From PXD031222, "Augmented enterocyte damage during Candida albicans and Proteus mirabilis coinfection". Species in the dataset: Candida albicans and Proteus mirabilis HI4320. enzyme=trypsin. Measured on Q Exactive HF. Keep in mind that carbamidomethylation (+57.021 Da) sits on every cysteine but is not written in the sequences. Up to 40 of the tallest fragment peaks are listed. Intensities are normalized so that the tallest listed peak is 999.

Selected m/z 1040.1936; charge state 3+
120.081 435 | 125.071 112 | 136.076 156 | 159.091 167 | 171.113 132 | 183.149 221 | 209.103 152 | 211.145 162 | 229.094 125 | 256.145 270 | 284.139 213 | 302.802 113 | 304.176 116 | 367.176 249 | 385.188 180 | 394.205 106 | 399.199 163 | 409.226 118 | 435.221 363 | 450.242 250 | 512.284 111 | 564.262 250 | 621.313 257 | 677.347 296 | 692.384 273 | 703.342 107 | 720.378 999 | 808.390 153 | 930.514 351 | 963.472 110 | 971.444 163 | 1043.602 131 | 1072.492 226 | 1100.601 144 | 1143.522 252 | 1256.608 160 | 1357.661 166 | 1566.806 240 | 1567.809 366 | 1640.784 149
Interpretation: HALQGNVPLIGFSGSPWTLATYMIEGGSSK, 99%
Modifications: none | Elemental formula: C141H216N36O42S | Error: -0.1 ppm | Share of listed intensity explained: 85% | Cleavages seen: 18 of 29 | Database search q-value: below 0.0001 | Source protein: Uroporphyrinogen decarboxylase (hemE, B4EYT8) | Protein positions: 133-162 | Taxon: Proteus mirabilis | Observed mass: 3117.559 Da | Residues the ladder does not order: H1-A2, L3-Q4, G5-N6, F12-S15, P16-W17, G26-K30
Identified fragments: {"435.221": "y5+", "564.262": "y6+ +E", "677.347": "y7+ +I", "808.390": "y8+ +M", "971.444": "y9+ +Y", "1072.492": "y10+ +T", "1143.522": "y11+ +A", "1256.608": "y12+ +L", "1357.661": "y13+ +T", "1640.784": "y15+ +PW", "209.103": "b2+ +HA", "450.242": "b4+ +LQ", "621.313": "b6+ +GN", "720.378": "b7+ +V", "409.226": "b8++ +P", "930.514": "b9+ +L", "1043.602": "b10+ +I", "1100.601": "b11+ +G", "304.176": "b3-H2O+", "703.342": "b7-NH3+", "692.384": "a7+", "171.113": "int. IG", "183.149": "int. PL-CO", "211.145": "int. PL", "256.145": "int. PW-CO", "284.139": "int. PW", "367.176": "int. PWT-H2O", "385.188": "int. PWT", "399.199": "int. QGNV", "120.081": "immonium F", "136.076": "immonium Y", "159.091": "immonium W"}